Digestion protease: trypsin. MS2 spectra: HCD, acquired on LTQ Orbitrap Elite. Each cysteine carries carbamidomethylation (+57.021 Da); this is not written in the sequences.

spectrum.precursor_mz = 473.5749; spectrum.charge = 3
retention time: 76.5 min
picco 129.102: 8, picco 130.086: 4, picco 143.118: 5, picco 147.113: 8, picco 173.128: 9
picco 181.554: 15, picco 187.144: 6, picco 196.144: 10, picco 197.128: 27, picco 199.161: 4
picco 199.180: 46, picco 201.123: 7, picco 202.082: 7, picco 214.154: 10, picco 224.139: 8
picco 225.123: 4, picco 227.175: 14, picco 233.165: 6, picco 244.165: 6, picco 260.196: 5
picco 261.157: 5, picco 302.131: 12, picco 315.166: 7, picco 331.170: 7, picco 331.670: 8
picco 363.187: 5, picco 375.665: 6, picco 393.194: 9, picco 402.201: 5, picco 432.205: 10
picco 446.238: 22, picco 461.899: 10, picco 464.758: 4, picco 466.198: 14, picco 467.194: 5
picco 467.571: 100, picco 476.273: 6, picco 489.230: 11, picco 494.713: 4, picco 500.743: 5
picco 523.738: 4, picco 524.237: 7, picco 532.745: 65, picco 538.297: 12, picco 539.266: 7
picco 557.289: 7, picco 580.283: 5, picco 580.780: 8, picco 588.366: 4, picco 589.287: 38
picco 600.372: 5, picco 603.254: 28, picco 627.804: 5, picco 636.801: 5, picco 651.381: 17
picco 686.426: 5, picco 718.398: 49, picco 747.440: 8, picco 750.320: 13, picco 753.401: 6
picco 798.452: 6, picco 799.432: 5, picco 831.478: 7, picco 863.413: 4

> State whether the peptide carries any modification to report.
Yes, this peptide has oxidation on M10.

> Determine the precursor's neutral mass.
1417.703 Da [(m/z − 1.00728) × 3].

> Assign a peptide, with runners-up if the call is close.
QLLSNLFHGM(ox)DK
Probability correct: 0.99

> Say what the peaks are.
mz,ion
129.102,y1-H2O
130.086,y1-NH3
147.113,y1
173.128,int. LS-CO
199.180,int. LL-CO
201.123,int. LS
202.082,int. SN
214.154,a2
224.139,b2-H2O
225.123,b2-NH3
227.175,int. LL
302.131,y5(2+)
315.166,int. LSN
375.665,y6(2+)
393.194,y10(3+)
432.205,y7(2+)
466.198,y4
467.571,parent-H2O(3+)
489.230,y8(2+)
500.743,y9-CH4SO(2+)
523.738,y9-H2O(2+)
524.237,y9-NH3(2+)
532.745,y9(2+)
538.297,b5-H2O
557.289,y10-CH4SO(2+)
580.283,y10-H2O(2+)
580.780,y10-NH3(2+)
589.287,y10(2+)
603.254,y5
627.804,b11-H2O(2+)
636.801,b11(2+)
651.381,b6-H2O
750.320,y6
798.452,b7-H2O
799.432,b7-NH3
863.413,y7